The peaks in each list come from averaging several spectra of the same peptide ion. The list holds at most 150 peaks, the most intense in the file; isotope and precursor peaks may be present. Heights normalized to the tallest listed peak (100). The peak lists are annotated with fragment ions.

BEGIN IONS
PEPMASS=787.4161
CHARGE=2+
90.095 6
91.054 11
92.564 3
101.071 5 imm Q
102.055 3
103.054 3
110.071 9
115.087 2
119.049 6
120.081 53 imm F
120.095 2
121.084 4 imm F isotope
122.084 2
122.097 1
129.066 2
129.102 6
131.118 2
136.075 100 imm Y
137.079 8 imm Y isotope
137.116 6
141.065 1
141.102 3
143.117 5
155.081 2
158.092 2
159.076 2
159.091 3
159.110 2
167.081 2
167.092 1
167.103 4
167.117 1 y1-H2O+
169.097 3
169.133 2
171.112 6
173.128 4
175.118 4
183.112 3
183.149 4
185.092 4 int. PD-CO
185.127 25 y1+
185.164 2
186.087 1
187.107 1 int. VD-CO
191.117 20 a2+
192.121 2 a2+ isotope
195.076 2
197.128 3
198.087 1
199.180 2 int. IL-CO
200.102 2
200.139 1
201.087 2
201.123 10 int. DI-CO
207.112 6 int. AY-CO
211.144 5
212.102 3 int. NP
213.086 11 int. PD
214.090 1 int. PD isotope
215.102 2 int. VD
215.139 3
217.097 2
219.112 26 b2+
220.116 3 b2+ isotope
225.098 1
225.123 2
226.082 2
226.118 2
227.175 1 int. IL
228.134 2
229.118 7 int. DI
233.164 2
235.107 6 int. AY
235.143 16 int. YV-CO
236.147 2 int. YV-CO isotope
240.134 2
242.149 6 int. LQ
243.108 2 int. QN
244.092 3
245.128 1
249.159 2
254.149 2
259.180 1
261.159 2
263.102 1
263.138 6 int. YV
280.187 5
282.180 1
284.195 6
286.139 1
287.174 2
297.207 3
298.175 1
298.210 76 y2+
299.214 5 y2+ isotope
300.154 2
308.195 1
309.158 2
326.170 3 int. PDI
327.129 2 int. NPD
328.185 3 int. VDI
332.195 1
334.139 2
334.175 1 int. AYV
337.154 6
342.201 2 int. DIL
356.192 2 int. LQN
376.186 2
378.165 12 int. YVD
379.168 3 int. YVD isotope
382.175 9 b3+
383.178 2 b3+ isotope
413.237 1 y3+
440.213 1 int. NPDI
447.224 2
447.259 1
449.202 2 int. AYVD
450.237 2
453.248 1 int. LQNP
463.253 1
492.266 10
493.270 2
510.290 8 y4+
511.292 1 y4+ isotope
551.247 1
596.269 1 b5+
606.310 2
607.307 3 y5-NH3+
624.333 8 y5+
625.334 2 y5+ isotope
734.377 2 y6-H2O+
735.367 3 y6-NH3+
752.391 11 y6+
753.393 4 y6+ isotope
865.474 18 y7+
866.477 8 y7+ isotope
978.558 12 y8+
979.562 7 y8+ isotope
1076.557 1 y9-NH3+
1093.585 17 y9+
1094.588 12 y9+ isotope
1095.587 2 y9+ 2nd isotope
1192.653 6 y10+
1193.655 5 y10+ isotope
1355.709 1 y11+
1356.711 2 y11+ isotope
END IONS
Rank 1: FAYVDILQNPDIR[Label:13C(6)15N(4)]
Probability correct: 99%
Theoretical neutral mass: 1572.8176 Da
Matched intensity: 73%
Bond coverage: 11 of 12
From protein: Glutaredoxin 4 (grxD, P0AC69)
Species: Escherichia coli

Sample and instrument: The sample is from Escherichia coli. For these spectra the fragmentation method was HCD.